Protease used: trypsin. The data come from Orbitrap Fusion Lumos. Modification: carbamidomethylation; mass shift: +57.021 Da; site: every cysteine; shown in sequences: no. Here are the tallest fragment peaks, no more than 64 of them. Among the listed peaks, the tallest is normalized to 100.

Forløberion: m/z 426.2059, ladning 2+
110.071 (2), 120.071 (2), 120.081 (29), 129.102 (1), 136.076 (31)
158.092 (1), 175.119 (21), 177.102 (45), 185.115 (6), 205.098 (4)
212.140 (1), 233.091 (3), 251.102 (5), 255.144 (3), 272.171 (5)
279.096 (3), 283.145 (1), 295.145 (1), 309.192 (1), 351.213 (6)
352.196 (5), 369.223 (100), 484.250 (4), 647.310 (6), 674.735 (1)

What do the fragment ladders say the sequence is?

Precursor at m/z 426.2059 and 2+, hence neutral mass 850.397 Da.

Starting from water plus a proton (19.018), the y series reads from the C-terminus:
y1 175.119: +156.101 = R
y2 272.171: +97.052 = P
y3 369.223: +97.052 = P
y4 484.250: +115.027 = D
y5 647.310: +163.060 = Y
Whole peptide (MH+) minus the last y ion: 204.09 = possibly F + G

So far the sequence reads <204.09>YDPPR, with masses in place of the unread parts.

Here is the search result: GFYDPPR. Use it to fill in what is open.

GF weighs 204.090, for the gap of 204.09.
Whole peptide: calculated 850.397 Da, measured 850.397.

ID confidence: 0.99
Peak identities: 175.119 (y1); 272.171 (y2); 369.223 (y3); 484.250 (y4); 647.310 (y5); 205.098 (b2); 158.092 (y1-NH3); 255.144 (y2-NH3); 351.213 (y3-H2O); 352.196 (y3-NH3); 177.102 (a2); 251.102 (int. YD-CO); 279.096 (int. YD); 120.081 (F immonium); 136.076 (Y immonium)